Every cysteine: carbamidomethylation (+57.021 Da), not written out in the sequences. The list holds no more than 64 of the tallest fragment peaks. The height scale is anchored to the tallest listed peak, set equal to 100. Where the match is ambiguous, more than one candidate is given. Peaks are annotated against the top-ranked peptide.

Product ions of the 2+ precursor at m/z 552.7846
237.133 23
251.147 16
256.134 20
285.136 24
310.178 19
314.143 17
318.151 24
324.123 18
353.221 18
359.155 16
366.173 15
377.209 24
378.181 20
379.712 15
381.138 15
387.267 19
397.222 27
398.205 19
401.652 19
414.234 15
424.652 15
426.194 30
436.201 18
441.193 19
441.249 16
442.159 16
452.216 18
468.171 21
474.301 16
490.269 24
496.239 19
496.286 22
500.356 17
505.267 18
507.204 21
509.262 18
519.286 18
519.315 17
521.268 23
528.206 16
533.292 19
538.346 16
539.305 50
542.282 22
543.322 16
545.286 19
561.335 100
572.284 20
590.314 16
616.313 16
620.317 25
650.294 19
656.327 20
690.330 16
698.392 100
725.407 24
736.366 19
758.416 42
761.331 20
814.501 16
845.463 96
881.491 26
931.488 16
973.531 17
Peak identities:
- y3, 387.267
- y7-H2O++, 414.234
- y4, 474.301
- y5-H2O, 543.322
- y5, 561.335
- y6, 698.392
- y7, 845.463
- y8, 973.531
Leading candidate: MQFHSSLVR (99%)
Calculated monoisotopic mass: 1103.5546 Da
Precursor mass error: +0.0 ppm
Bond coverage: 6 of 8
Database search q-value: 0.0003
Neutral mass: 1103.555 Da

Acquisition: This sample is of Arabidopsis thaliana origin. Protein digestion was performed with trypsin. The measurements were made on maXis.